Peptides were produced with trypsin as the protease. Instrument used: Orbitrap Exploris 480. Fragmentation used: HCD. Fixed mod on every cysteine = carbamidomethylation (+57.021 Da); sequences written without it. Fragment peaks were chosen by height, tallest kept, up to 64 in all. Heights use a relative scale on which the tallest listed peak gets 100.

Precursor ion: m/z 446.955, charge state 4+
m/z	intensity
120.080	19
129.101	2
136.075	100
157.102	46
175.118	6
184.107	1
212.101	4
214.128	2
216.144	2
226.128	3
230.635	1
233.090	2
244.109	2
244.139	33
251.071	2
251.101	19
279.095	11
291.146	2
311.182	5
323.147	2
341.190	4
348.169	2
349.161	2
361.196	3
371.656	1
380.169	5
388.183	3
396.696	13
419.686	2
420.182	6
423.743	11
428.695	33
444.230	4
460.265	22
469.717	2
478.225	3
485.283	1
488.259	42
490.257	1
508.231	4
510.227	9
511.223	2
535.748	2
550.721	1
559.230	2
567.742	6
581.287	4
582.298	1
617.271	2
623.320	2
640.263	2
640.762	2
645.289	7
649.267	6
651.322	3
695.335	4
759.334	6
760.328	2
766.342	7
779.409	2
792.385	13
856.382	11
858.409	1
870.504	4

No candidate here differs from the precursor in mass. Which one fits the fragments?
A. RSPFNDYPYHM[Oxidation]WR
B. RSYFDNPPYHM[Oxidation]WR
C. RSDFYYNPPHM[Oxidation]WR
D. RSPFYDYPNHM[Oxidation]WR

Choice D, RSPFYDYPNHM[Oxidation]WR. The b and y ion matches total 9 for A, 6 for B, 6 for C and 17 for D.

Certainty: confident
Fragment annotation:
120.080: imm F
136.075: imm Y
175.118: y1
184.107: PN-28 internal
212.101: PN internal
216.144: a2
226.128: b2-18
244.139: b2
251.101: YD-28 internal
279.095: YD internal
323.147: y4(2+)
341.190: b3
348.169: y5-64(2+)
349.161: PNH internal
361.196: y2
371.656: y5-17(2+)
380.169: y5(2+)
396.696: y6-64(2+)
420.182: y6-17(2+)
428.695: y6(2+)
444.230: y3-64
460.265: a4
478.225: y7-64(2+)
488.259: b4
508.231: y3
510.227: y7(2+)
559.230: y8-17(2+)
567.742: y8(2+)
581.287: y4-64
617.271: y9-64(2+)
640.263: y9-18(2+)
640.762: y9-17(2+)
645.289: y4
649.267: y9(2+)
651.322: b5
695.335: y5-64
759.334: y5
766.342: b6
792.385: y6-64
856.382: y6